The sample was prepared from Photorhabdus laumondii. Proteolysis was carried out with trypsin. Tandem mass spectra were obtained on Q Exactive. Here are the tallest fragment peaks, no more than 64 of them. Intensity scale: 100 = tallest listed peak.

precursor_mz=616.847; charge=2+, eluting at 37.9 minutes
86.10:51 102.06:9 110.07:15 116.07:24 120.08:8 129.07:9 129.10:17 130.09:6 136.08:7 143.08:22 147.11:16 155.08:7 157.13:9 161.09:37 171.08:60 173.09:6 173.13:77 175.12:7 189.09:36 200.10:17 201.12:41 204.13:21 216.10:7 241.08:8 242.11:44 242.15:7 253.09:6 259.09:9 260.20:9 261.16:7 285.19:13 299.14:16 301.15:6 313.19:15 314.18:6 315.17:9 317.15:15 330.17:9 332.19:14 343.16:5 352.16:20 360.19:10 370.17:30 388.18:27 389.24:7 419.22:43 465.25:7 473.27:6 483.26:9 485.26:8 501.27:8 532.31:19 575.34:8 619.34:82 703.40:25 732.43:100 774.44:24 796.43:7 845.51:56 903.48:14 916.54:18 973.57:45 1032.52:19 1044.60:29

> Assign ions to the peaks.
y7 732.43; y6 619.34; b2-H2O 171.08; y8 845.51; imm. L/I 86.10; y10 973.57; b3-H2O 242.11; y4 419.22; a2 161.09; b2 189.09; b5-H2O 370.17; y11 1044.60; b5 388.18; y2 204.13; y5 532.31; y9 916.54; y1-H2O 129.10; AGA internal 200.10; y1 147.11; b4-H2O 299.14; AGAI internal 313.19; b4 317.15; y3 332.19; a5 360.19; b6-H2O 483.26; y3-NH3 315.17; AG internal 129.07; b6 501.27; TA-H2O internal 155.08; SQ internal 216.10; GAI internal 242.15; y1-NH3 130.09; TAGA internal 301.15; TA internal 173.09; y3-H2O 314.18; a6 473.27

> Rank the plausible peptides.
STAGAILSLSQGK, probability 0.99
Probable co-eluting peptide: SLEEAGASVEIK, charge 2, m/z 616.82; its peaks: b2 201.12; y2 260.20; b3 330.17; y3 389.24; y5 575.34; y7 703.40; y8 774.44; y9 903.48; y10 1032.52